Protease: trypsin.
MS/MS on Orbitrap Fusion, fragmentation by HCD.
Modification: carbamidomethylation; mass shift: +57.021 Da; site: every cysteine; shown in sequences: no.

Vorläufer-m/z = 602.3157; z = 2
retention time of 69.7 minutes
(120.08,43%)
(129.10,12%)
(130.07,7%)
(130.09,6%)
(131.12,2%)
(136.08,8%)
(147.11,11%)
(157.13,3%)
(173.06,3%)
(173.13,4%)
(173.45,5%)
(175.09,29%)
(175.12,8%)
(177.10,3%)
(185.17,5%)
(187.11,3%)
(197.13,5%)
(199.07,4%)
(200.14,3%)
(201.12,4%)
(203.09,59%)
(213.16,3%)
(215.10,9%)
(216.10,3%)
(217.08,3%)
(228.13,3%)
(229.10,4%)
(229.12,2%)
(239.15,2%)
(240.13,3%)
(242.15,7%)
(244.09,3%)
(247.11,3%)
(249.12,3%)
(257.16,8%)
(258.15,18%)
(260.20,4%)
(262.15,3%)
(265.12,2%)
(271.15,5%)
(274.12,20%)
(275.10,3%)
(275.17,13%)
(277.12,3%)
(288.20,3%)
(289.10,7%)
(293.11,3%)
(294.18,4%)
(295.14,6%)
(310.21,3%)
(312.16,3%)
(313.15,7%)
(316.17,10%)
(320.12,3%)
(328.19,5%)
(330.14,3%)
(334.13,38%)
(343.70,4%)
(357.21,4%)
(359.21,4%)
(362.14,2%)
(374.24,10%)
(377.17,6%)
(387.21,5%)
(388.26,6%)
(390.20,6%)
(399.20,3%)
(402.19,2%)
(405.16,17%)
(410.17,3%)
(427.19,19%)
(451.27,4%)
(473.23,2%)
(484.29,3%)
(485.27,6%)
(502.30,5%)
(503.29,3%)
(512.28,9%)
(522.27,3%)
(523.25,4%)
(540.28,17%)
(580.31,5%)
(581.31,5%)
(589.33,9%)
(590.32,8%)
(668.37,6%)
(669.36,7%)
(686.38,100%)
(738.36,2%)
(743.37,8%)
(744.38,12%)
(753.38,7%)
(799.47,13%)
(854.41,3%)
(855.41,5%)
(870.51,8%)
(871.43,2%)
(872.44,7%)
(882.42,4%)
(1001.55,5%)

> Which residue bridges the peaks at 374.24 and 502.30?
Gap: 128.06 | Match: glutamine (Q) | Residue mass: 128.06

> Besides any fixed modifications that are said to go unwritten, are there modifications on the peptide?
None to report.

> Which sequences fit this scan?
MAMAIPSQNLK
Conf.: 0.99
Other contenders: none found

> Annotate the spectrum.
147.11: y1, 260.20: y2, 374.24: y3, 502.30: y4, 589.33: y5, 686.38: y6, 343.70: y6^2, 799.47: y7, 870.51: y8, 1001.55: y9, 203.09: b2, 334.13: b3, 405.16: b4, 129.10: y1-H2O, 130.09: y1-NH3, 357.21: y3-NH3, 484.29: y4-H2O, 485.27: y4-NH3, 668.37: y6-H2O, 669.36: y6-NH3, 175.09: a2, 377.17: a4, 200.14: int. NL-CO, 216.10: int. SQ, 228.13: int. NL, 274.12: int. AMA, 295.14: int. PSQ-H2O, 313.15: int. PSQ, 316.17: int. MAI, 330.14: int. SQN, 387.21: int. AMAI, 427.19: int. PSQN, 540.28: int. PSQNL

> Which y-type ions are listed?
y1, y2, y3, y4, y5, y6, y7, y8 and y9.

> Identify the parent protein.
Lipoprotein (HMPREF0397_0888, D5RCF3), residues 84 to 94.

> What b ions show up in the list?
b2, b3 and b4.

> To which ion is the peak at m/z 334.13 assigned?
That peak, m/z 334.13, is b3: the first 3 residues (MAM), charge 1+.